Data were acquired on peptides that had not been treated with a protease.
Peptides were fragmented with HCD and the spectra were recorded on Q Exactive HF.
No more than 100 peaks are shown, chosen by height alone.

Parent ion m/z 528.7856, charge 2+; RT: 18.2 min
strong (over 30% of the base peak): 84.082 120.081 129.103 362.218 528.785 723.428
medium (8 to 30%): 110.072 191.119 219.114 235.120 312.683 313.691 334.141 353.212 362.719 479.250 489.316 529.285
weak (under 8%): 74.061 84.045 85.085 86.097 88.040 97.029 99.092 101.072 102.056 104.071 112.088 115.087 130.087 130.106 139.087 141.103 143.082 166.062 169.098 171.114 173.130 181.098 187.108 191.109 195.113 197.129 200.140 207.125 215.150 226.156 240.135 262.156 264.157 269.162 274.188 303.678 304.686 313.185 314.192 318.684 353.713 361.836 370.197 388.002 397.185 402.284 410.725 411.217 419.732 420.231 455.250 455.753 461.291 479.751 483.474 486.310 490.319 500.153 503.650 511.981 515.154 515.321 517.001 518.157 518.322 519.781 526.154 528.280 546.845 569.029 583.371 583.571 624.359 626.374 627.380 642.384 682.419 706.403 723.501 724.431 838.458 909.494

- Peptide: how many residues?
  9 residues long.

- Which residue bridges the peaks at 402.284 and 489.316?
  A gap of 87.032 fits serine (S), residue mass 87.032.

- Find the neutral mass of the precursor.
  1055.557 Da [(m/z − 1.00728) × 2].

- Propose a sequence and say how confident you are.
  FADPHSKRV (prob. 99%)

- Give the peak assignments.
  84.082,immonium K-NH3
85.085,immonium K-NH3 13C
88.040,immonium D
110.072,immonium H
112.088,immonium R-NH3
120.081,immonium F
191.119,a(2)
207.125,internal-PH-CO
219.114,b(2)
235.120,internal-PH
274.188,y(2)
304.686,y(5)-H2O++
313.691,y(5)++
314.192,y(5)++ 13C
334.141,b(3)
353.212,y(6)-H2O++
353.713,y(6)-H2O++ 13C
362.218,y(6)++
362.719,y(6)++ 13C
402.284,y(3)
410.725,y(7)-H2O++
411.217,y(7)-NH3++
419.732,y(7)++
420.231,y(7)++ 13C
455.250,y(8)++
455.753,y(8)++ 13C
489.316,y(4)
490.319,y(4) 13C
519.781,prec-H2O++
528.785,prec++
529.285,prec++ 13C
626.374,y(5)
627.380,y(5) 13C
706.403,y(6)-NH3
723.428,y(6)
724.431,y(6) 13C
838.458,y(7)
909.494,y(8)

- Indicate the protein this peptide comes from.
  CLIP-associating protein 1 (CLASP1, Q7Z460), residues 905 to 913.

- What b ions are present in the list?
  b2 and b3.

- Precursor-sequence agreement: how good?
  Calculated m/z 528.7829 implies an error of +5.1 ppm.